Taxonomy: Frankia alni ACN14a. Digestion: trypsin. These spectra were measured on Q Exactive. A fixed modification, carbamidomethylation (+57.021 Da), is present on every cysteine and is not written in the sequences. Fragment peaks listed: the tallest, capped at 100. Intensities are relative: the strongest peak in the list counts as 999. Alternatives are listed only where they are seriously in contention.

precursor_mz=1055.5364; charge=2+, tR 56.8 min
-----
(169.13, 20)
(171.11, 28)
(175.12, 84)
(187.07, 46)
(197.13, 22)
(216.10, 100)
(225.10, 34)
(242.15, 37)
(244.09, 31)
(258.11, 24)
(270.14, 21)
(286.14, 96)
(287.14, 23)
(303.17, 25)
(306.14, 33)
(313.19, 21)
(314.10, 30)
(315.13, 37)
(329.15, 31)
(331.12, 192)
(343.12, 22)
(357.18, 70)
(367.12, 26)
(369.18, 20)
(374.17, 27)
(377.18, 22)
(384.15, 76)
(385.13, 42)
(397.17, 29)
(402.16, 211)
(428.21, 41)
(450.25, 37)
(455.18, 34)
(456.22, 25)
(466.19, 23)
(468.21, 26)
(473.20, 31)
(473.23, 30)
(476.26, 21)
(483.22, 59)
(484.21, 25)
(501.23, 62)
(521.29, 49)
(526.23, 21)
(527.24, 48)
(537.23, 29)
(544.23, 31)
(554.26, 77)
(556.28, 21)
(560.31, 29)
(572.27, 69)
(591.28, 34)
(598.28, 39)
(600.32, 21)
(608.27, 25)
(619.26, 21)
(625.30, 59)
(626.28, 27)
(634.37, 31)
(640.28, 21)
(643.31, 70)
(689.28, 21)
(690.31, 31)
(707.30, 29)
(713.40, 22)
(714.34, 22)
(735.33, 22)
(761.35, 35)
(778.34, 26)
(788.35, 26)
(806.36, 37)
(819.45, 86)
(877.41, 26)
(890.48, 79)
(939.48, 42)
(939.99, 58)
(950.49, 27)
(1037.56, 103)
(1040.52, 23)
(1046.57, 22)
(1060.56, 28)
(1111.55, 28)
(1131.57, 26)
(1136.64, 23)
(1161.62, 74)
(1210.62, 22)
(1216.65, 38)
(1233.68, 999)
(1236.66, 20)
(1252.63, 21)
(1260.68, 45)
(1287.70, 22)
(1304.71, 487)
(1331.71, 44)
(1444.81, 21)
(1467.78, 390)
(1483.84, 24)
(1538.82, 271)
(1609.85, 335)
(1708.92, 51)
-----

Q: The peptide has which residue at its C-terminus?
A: R = arginine.

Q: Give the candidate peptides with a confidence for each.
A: SQDAVAAYAPVFAGQLAFQR
Est. probability: 99%
Not ruled out: none found

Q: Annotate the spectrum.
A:
169.13: PV-CO internal
171.11: AV internal
175.12: y(1)
187.07: DA internal
197.13: PV internal
216.10: b(2)
242.15: QL internal
244.09: QD internal
286.14: DAV internal
303.17: y(2)
306.14: AAY internal
313.19: QLA internal
314.10: b(3)-NH3
315.13: QDA internal
331.12: b(3)
357.18: DAVA internal
374.17: a(4)
377.18: AAYA internal
384.15: b(4)-H2O
402.16: b(4)
450.25: y(3)
473.23: a(5)
483.22: b(5)-H2O
484.21: b(5)-NH3
501.23: b(5)
521.29: y(4)
554.26: b(6)-H2O
572.27: b(6)
625.30: b(7)-H2O
626.28: b(7)-NH3
634.37: y(5)
643.31: b(7)
788.35: b(8)-H2O
806.36: b(8)
819.45: y(7)
877.41: b(9)
890.48: y(8)
939.48: y(18)-NH3 2+
939.99: y(18)-NH3 2+ iso1
1037.56: y(9)
1216.65: y(11)-NH3
1233.68: y(11)
1287.70: y(12)-NH3
1304.71: y(12)
1467.78: y(13)
1538.82: y(14)
1609.85: y(15)
1708.92: y(16)

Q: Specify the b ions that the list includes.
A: b2, b3, b4, b5, b6, b7, b8 and b9.